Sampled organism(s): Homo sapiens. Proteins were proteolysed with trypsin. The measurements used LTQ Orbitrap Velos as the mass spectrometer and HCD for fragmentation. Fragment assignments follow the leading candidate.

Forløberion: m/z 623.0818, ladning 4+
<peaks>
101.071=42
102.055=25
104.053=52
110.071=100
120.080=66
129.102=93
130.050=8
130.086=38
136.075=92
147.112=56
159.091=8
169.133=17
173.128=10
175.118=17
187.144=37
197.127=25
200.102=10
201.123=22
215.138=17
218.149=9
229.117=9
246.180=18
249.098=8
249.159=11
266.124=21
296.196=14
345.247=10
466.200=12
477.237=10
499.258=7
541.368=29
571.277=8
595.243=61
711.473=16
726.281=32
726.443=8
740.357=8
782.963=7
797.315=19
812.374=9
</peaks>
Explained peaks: immonium Q = 101.071, immonium E = 102.055, immonium M = 104.053, immonium H = 110.071, y1-H2O+ = 129.102, y1-NH3+ = 130.086, immonium Y = 136.075, y1+ = 147.112, PV-CO internal = 169.133, y3++ = 173.128, PV internal = 197.127, AQ internal = 200.102, y2+ = 246.180, b2-NH3+ = 249.098, b2+ = 266.124, PVV internal = 296.196, y3+ = 345.247, b4+ = 466.200, y5+ = 541.368, b5+ = 595.243, y7+ = 711.473, b6+ = 726.281, y14++ = 782.963, b7+ = 797.315
Likeliest peptide: HQEAEMAQNAVRLHYGLPVVVK, confident
Elemental formula: C110H177N33O31S; Calculated monoisotopic mass: 2488.3009 Da; Taxon: Homo sapiens; Neutral mass: 2488.298 Da; Stretches of unproven order: H1-Q2, E3-A4, N9-Y15, G16-L17, P18-V19